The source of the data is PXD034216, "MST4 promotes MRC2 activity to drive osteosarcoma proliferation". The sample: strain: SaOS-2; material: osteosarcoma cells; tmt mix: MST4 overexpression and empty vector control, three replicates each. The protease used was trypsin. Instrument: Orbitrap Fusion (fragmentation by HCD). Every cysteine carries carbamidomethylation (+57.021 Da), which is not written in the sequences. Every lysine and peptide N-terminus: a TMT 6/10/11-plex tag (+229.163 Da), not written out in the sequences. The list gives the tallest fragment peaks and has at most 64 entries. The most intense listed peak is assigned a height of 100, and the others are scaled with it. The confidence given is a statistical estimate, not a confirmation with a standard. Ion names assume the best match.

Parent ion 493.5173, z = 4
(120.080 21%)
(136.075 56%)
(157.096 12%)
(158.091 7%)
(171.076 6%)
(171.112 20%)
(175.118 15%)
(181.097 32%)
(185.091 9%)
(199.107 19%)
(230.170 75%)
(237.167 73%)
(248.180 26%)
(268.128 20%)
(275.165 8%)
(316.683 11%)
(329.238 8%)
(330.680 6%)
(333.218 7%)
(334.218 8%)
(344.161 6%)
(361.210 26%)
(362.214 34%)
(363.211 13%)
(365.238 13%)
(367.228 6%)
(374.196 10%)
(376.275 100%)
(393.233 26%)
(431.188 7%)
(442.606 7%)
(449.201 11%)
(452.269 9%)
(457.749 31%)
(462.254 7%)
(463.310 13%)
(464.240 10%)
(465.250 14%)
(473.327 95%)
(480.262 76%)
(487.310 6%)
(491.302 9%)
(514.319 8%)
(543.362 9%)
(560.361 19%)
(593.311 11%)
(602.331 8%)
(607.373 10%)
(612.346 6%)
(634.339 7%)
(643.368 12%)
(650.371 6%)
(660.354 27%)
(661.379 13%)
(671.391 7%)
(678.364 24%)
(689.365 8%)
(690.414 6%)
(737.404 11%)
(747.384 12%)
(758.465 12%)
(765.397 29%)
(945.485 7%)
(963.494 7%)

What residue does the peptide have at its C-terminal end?
Residue: lysine (K).

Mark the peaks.
376.275 → y1 +K
473.327 → y2 +P
237.167 → y2(2+)
560.361 → y3 +S
758.465 → y5 +PT
393.233 → b1 +Y
480.262 → b2 +S
678.364 → b4 +PT
765.397 → b5 +S
963.494 → b7 +PT
462.254 → b2-H2O
660.354 → b4-H2O
747.384 → b5-H2O
945.485 → b7-H2O
365.238 → a1
452.269 → a2
650.371 → a4
737.404 → a5
157.096 → internal-SP-CO
171.112 → internal-PT-CO
181.097 → internal-PT-H2O
185.091 → internal-SP
199.107 → internal-PT
449.201 → internal-SPTY
136.075 → immonium Y
230.170 → tag ion

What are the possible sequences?
- YSPTSPTYSPTSPK, probability 99%

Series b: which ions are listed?
b1, b2, b4, b5 and b7.